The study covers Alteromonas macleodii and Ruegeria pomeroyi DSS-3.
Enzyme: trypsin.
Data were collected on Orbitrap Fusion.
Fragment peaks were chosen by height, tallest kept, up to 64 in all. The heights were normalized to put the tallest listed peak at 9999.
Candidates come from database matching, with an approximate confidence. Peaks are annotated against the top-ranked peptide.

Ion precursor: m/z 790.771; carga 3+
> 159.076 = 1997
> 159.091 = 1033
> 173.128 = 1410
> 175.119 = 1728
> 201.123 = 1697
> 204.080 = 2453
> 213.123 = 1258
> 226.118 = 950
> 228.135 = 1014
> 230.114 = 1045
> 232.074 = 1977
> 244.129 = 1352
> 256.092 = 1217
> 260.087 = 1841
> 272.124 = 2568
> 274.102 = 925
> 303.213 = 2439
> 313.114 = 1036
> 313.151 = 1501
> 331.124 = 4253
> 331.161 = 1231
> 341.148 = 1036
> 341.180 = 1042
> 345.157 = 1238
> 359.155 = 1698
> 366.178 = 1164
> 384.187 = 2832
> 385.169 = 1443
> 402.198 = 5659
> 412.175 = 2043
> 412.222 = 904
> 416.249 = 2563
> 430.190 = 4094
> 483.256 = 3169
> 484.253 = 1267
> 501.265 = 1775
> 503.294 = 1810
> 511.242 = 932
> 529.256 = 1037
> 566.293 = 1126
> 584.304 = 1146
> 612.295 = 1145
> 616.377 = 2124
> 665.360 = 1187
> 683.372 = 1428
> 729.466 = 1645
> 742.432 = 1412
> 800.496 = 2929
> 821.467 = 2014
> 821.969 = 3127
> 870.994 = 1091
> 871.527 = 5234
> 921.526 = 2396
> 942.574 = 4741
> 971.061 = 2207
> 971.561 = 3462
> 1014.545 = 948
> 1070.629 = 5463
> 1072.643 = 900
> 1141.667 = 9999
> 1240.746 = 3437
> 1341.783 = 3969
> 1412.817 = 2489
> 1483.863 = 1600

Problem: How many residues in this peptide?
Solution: 25 amino acid residues.

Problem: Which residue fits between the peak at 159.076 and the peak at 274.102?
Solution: The gap comes to 115.026. The residue that fits is aspartate (D), residue mass 115.027.

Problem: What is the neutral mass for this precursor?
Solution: Multiplying (m/z − 1.00728) by 3 gives a neutral mass of 2369.291 Da.

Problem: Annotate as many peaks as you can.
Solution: 175.119: y1 +R; 303.213: y2 +K; 503.294: y4 +AE; 616.377: y5 +L; 729.466: y6 +I; 800.496: y7 +A; 871.527: y8 +A; 942.574: y9 +A; 1070.629: y10 +Q; 1141.667: y11 +A; 1240.746: y12 +V; 1341.783: y13 +T; 1412.817: y14 +A; 1483.863: y15 +A; 742.432: y15(2+); 821.467: y17(2+) +SA; 870.994: y18(2+) +V; 921.526: y19(2+) +T; 971.061: y20(2+) +V; 159.076: b2 +AS; 274.102: b3 +D; 331.124: b4 +G; 430.190: b5 +V; 529.256: b6 +V; 256.092: b3-H2O; 313.114: b4-H2O; 612.295: b7-H2O; 402.198: a5; 501.265: a6; 173.128: int. VT-CO; 201.123: int. VT; 226.118: int. AAT-H2O; 230.114: int. SAA; 244.129: int. AAT; 260.087: int. SDG; 272.124: int. DGV; 359.155: int. SDGV; 821.969: y17(2+) 13C; 971.561: y20(2+) 13C

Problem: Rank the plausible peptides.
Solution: ASDGVVTVSAAATVAQAAAILAEKR
Estimated confidence: very strong

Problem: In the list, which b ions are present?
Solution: b2, b3, b4, b5 and b6.

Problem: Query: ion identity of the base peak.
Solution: The peak at m/z 1141.667 belongs to y11, i.e. the last 11 residues (AQAAAILAEKR), charge 1+.

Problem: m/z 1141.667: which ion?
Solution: The ion y11 gives the peak at m/z 1141.667; it corresponds to the last 11 residues (AQAAAILAEKR), charge 1+.